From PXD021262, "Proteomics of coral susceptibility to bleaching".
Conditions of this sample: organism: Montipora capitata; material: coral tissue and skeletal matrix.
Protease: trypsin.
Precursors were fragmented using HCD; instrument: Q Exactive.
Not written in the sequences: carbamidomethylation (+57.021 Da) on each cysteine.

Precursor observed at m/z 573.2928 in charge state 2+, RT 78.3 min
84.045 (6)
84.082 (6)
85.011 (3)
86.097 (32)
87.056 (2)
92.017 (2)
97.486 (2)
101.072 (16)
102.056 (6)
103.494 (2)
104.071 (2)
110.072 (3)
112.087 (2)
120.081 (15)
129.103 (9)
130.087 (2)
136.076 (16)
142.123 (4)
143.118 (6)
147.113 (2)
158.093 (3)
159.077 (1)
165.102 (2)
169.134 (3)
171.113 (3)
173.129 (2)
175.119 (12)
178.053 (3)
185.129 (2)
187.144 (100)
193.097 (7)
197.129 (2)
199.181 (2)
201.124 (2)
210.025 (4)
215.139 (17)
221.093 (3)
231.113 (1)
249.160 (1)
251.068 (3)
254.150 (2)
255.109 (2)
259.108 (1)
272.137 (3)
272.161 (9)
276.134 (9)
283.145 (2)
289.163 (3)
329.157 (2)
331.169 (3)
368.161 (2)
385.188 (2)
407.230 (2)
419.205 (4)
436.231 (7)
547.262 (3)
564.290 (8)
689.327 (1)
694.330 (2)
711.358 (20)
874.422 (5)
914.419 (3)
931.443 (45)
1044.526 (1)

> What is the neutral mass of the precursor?
Mass (neutral) 1144.571 Da, computed as (m/z − 1.00728) × 2.

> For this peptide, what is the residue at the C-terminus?
Arginine, symbol R.

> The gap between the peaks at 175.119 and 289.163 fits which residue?
Taking the difference yields 114.044, in agreement with asparagine (N), residue mass 114.043.

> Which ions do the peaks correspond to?
175.119: y1+ +R, 289.163: y2+ +N, 436.231: y3+ +F, 564.290: y4+ +Q, 711.358: y5+ +F, 874.422: y6+ +Y, 931.443: y7+ +G, 1044.526: y8+ +L, 215.139: b2+ +TL, 272.161: b3+ +G, 158.093: y1-NH3+, 272.137: y2-NH3+, 419.205: y3-NH3+, 547.262: y4-NH3+, 694.330: y5-NH3+, 914.419: y7-NH3+, 197.129: b2-H2O+, 254.150: b3-H2O+, 187.144: a2+, 143.118: internal LG-CO, 171.113: internal LG, 193.097: internal GY-CO, 221.093: internal GY, 276.134: internal FQ, 368.161: internal GYF, 84.045: immonium Q-NH3, 86.097: immonium L/I, 87.056: immonium N, 101.072: immonium Q, 112.087: immonium R-NH3, 120.081: immonium F, 136.076: immonium Y

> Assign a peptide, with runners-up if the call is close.
TLGYFQFNR
Confidence: 99%

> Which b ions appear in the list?
b2 and b3.

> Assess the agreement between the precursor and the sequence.
The error is +3.9 ppm relative to the theoretical m/z of 573.2905.

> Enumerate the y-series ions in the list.
y1, y2, y3, y4, y5, y6, y7 and y8.